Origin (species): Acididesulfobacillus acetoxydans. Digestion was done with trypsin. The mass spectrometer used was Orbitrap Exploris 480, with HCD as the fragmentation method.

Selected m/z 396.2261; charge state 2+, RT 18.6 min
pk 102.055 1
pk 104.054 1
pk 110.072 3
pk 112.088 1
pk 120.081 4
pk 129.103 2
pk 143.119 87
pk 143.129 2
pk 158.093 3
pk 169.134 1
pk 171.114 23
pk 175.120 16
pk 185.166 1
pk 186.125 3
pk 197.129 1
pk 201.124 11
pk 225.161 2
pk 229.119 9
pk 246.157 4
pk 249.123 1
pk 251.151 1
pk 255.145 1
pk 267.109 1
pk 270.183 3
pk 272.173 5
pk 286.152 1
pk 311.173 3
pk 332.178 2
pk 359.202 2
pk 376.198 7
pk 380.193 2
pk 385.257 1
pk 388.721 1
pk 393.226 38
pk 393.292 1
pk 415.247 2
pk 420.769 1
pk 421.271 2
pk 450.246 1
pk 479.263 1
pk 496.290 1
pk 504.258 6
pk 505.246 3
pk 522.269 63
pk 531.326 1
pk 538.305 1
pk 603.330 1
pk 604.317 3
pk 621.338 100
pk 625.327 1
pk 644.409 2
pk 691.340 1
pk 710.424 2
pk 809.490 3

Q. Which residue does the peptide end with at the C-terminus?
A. R = arginine.

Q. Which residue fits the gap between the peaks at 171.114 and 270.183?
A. The difference is 99.069, which corresponds to valine (V), residue mass 99.068.

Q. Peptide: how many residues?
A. 7 amino acid residues.

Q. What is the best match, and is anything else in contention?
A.
- GIVEFAR (high)

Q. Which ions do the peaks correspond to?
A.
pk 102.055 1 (E immonium)
pk 104.054 1 (unassigned)
pk 110.072 3 (unassigned)
pk 112.088 1 (R-NH3 immonium)
pk 120.081 4 (F immonium)
pk 129.103 2 (unassigned)
pk 143.119 87 (a2)
pk 143.129 2 (unassigned)
pk 158.093 3 (y1-NH3)
pk 169.134 1 (unassigned)
pk 171.114 23 (b2)
pk 175.120 16 (y1)
pk 185.166 1 (unassigned)
pk 186.125 3 (unassigned)
pk 197.129 1 (unassigned)
pk 201.124 11 (internal VE-CO)
pk 225.161 2 (unassigned)
pk 229.119 9 (internal VE)
pk 246.157 4 (y2)
pk 249.123 1 (unassigned)
pk 251.151 1 (unassigned)
pk 255.145 1 (unassigned)
pk 267.109 1 (unassigned)
pk 270.183 3 (b3)
pk 272.173 5 (unassigned)
pk 286.152 1 (unassigned)
pk 311.173 3 (y5++)
pk 332.178 2 (unassigned)
pk 359.202 2 (y6-NH3++)
pk 376.198 7 (y3-NH3)
pk 380.193 2 (unassigned)
pk 385.257 1 (unassigned)
pk 388.721 1 (unassigned)
pk 393.226 38 (y3)
pk 393.292 1 (unassigned)
pk 415.247 2 (unassigned)
pk 420.769 1 (unassigned)
pk 421.271 2 (unassigned)
pk 450.246 1 (unassigned)
pk 479.263 1 (unassigned)
pk 496.290 1 (unassigned)
pk 504.258 6 (y4-H2O)
pk 505.246 3 (y4-NH3)
pk 522.269 63 (y4)
pk 531.326 1 (unassigned)
pk 538.305 1 (unassigned)
pk 603.330 1 (y5-H2O)
pk 604.317 3 (y5-NH3)
pk 621.338 100 (y5)
pk 625.327 1 (unassigned)
pk 644.409 2 (unassigned)
pk 691.340 1 (unassigned)
pk 710.424 2 (unassigned)
pk 809.490 3 (unassigned)

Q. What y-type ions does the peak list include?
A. y1, y2, y3, y4 and y5.

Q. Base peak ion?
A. Ion: y5. m/z: 621.338. Corresponds to the last 5 residues (VEFAR), charge 1+.

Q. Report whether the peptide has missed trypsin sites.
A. None present.